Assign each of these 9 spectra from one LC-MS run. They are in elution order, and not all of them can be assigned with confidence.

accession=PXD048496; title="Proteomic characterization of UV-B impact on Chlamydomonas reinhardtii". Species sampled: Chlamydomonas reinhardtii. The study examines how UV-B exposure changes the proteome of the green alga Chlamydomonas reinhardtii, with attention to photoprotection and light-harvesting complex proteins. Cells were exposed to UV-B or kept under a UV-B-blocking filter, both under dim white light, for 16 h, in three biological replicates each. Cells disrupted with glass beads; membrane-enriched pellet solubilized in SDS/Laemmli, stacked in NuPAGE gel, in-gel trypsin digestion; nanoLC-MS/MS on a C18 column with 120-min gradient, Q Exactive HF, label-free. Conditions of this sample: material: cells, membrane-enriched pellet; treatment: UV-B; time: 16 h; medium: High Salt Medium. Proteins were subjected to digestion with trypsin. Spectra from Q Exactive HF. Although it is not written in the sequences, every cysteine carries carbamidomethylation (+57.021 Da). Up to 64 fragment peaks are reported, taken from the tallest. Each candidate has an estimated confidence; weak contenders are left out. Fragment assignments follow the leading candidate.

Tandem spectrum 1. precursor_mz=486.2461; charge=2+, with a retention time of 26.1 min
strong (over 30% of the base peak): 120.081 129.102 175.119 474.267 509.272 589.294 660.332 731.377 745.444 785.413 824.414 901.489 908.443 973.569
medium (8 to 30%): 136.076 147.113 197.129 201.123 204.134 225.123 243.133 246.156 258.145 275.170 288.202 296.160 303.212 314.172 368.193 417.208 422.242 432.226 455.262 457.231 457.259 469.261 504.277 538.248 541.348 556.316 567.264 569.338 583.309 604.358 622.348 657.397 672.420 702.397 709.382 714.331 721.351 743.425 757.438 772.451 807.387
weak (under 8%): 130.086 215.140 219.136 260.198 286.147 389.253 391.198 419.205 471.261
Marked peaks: no ion series assigned
Match: unassigned

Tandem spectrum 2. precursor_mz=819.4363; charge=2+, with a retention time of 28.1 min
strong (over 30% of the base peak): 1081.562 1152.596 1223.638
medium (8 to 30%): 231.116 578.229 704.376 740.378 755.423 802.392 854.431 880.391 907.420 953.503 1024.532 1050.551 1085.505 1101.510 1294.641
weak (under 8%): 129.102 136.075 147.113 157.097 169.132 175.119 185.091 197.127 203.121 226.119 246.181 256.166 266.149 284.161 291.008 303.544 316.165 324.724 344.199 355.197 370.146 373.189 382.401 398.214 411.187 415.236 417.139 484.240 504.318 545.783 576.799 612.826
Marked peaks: 129.10 y(1)-H2O, 147.11 y(1), 203.12 a(2), 231.12 b(2), 246.18 y(2), 256.17 internal LAA, 344.20 b(3), 415.24 b(4), 576.80 y(11)(2+), 704.38 y(14)(2+), 854.43 y(7), 953.50 y(8), 1024.53 y(9), 1081.56 y(10), 1152.60 y(11), 1223.64 y(12)
Match: MVLAAAGAVNHDELVK
Match confidence: confident
Calculated mass: 1636.8607 Da
Error: -1.6 ppm
Matched intensity: 60%
Bonds covered: 10 of 15

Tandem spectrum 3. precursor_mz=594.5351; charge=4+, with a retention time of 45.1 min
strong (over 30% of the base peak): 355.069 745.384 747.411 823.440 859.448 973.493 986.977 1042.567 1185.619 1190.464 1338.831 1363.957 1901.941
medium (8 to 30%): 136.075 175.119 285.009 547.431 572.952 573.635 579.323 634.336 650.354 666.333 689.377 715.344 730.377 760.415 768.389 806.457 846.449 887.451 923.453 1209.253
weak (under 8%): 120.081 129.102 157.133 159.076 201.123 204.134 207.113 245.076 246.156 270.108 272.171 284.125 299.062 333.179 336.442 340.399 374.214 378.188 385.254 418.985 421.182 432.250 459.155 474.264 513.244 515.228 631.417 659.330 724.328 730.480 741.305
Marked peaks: 129.10 y(1)-H2O, 159.08 a(2), 204.13 y(2), 333.18 y(3), 432.25 y(4), 572.95 y(16)(3+), 666.33 y(12)(2+), 689.38 y(6), 730.38 y(13)(2+), 760.42 y(7), 986.98 y(20)(2+), 1185.62 y(11)-NH3, 1901.94 y(19)
Match: ADESAGGAAADKEAEELAKEVEGK
Match confidence: fairly confident
Calculated mass: 2374.1136 Da
Error: -1.0 ppm
Matched intensity: 25%
Bonds covered: 10 of 23

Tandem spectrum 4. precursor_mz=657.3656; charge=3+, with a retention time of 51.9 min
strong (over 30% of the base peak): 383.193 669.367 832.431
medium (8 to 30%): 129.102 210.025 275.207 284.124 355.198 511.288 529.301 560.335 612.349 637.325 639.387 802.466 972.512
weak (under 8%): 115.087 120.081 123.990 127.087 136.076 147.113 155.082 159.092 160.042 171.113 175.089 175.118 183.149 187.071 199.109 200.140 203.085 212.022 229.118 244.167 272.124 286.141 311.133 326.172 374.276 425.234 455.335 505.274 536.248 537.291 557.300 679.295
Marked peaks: no ion series assigned
Match: no peptide assigned

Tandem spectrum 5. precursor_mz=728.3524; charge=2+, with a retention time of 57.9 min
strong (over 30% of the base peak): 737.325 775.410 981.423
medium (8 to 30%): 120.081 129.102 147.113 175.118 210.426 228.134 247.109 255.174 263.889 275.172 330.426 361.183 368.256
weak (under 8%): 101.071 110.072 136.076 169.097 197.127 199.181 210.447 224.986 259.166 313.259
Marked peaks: no ion series assigned
Match: no peptide assigned

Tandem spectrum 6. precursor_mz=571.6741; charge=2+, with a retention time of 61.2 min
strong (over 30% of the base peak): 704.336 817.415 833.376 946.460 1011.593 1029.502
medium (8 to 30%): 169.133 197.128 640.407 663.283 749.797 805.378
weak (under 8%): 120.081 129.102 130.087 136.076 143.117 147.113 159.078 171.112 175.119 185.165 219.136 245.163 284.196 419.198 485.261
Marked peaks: no ion series assigned
Match: no reliable match

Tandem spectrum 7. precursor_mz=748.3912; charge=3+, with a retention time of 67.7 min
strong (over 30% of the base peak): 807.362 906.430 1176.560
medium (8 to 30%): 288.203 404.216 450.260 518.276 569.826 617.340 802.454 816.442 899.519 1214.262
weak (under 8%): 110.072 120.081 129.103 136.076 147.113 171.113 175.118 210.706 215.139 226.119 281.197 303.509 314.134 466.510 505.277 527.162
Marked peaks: 110.07 imm. H, 129.10 y(1)-H2O, 147.11 y(1), 171.11 internal GL, 314.13 internal PTD, 450.26 y(9)(2+), 518.28 b(5), 617.34 b(6), 802.45 y(8), 899.52 y(9), 1176.56 b(11)
Match: (pyro)-QGLVHVSELDDPAPTDVAAVVK
Match confidence: fairly confident
Calculated mass: 2242.1481 Da
Error: +1.6 ppm
Matched intensity: 47%
Bonds covered: 6 of 21

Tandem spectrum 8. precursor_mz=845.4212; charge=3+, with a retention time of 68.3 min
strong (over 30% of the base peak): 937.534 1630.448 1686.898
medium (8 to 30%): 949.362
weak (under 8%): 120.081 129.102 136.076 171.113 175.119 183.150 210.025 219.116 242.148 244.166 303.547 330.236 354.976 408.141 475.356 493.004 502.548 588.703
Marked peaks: no ion series assigned
Match: unknown

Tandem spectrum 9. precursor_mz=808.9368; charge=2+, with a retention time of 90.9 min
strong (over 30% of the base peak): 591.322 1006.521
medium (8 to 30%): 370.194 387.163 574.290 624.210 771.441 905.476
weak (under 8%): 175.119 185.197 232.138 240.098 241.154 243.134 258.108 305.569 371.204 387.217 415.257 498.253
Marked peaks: no ion series assigned
Match: no peptide assigned